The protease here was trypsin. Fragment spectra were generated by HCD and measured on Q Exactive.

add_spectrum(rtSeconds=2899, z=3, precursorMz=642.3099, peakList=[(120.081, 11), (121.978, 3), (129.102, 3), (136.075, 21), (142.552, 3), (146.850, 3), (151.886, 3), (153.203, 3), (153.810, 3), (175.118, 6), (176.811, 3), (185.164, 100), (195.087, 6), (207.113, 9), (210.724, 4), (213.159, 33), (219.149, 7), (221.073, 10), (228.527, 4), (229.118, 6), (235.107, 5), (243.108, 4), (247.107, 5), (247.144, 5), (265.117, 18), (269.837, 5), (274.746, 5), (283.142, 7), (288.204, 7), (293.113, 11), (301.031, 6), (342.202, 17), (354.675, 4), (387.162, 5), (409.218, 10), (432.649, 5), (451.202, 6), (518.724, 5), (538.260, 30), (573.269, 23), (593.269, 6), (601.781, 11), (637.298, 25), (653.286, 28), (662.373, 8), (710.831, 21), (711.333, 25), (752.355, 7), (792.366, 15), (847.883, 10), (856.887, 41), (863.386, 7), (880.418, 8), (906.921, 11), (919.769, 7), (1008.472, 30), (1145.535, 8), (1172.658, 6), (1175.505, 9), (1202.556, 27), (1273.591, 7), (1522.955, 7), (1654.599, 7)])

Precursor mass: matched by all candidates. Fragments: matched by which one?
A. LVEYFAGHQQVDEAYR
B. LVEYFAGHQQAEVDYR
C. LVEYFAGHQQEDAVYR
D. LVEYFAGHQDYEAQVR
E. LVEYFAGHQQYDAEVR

Option A. Matched b and y fragment ions: 18 for A, 15 for B, 15 for C, 14 for D and 15 for E.

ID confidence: 0.99
Fragment ions:
120.08  Imm-F
136.08  Imm-Y
175.12  y1
185.16  a2
195.09  internal-GH
207.11  internal-AY-28
213.16  b2
229.12  internal-VE
235.11  internal-AY
265.12  internal-EY-28
293.11  internal-EY
342.20  b3
409.22  y3
451.20  internal-GHQQ
538.26  y4
573.27  y9^2
593.27  y10-17^2
601.78  y10^2
637.30  y11^2
653.29  y5
710.83  y12^2
711.33  y12^2 isotope
752.36  y6
792.37  y13^2
847.88  y14-18^2
856.89  y14^2
863.39  y7-17
880.42  y7
1008.47  y8
1145.54  y9
1202.56  y10
1273.59  y11